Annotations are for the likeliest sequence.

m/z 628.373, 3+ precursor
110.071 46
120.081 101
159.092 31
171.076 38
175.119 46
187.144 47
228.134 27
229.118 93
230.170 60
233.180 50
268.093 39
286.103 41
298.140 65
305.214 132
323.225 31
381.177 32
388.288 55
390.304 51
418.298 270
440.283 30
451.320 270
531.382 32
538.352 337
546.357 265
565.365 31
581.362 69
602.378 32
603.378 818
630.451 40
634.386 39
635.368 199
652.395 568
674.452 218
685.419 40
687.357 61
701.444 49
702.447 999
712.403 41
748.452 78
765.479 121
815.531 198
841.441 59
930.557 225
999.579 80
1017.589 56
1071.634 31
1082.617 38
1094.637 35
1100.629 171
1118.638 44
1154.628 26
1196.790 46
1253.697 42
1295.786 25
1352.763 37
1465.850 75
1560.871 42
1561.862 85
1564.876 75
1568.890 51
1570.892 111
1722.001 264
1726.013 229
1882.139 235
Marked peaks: 451.32 y1, 538.35 y2, 652.40 y3, 765.48 y4, 418.30 b1, 546.36 b2, 603.38 b3, 702.45 b4, 815.53 b5, 930.56 b6, 1017.59 b7, 1118.64 b8, 634.39 y3-H2O, 635.37 y3-NH3, 748.45 y4-NH3, 685.42 b4-NH3, 999.58 b7-H2O, 1100.63 b8-H2O, 390.30 a1, 674.45 a4, 228.13 int LN, 229.12 int LD, 305.21 intact tag
Best candidate: (+304.21)-LQGVLDSTLNSK(+304.21)
Est. probability: 0.99
Modifications: a TMTpro tag on the N-terminus and a TMTpro tag on K12
Matched intensity: 67%
Backbone bonds with an ion: 11 of 11
Protein: Calcium-dependent secretion activator 1 (Cadps, Q62717)
Residues: 1238-1249
Organism: Rattus norvegicus
Observed mass: 1882.097 Da
Order taken from the database: none

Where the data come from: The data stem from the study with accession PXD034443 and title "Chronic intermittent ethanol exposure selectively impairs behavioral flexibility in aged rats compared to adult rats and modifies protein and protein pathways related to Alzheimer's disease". Biological source: Rattus norvegicus. Recorded for this sample: material: hippocampus; time: aged (70 weeks old at start); tmt mix: ethanol gavage and water gavage rats; fraction: 14. The protein sample was treated with trypsin for digestion. MS used: Q Exactive HF.